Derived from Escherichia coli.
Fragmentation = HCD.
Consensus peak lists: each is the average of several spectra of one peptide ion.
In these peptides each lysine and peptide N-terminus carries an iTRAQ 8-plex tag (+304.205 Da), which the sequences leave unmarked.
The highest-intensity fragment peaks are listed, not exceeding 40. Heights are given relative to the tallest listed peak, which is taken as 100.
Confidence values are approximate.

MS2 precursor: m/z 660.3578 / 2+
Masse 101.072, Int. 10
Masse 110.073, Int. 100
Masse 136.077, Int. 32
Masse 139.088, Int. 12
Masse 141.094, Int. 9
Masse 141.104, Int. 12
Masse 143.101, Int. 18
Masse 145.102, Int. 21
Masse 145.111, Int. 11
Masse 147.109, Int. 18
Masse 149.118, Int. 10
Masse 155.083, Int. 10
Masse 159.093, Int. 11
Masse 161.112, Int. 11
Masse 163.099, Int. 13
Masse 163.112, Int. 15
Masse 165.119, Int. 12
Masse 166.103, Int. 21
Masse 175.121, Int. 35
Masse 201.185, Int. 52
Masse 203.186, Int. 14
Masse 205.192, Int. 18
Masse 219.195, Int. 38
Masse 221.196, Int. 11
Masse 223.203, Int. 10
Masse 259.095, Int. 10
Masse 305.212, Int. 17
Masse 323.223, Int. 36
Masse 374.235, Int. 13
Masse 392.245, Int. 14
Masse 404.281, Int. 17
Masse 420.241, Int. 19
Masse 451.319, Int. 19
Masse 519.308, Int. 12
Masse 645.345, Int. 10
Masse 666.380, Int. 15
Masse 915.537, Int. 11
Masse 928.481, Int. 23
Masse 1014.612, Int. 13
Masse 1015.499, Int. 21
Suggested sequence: SPWPELMR - 0.90
Calculated monoisotopic mass: 1318.7010 Da
Explained intensity: 14%
Bonds covered: 3 of 7
Organism: Escherichia coli
Order not fixed by the main ion series: P2-W3, P4-M7
Annotated peaks: W immonium (159.093), y1 (175.121), tag ion (305.212), b1 (392.245), y5 (645.345), y7 (928.481)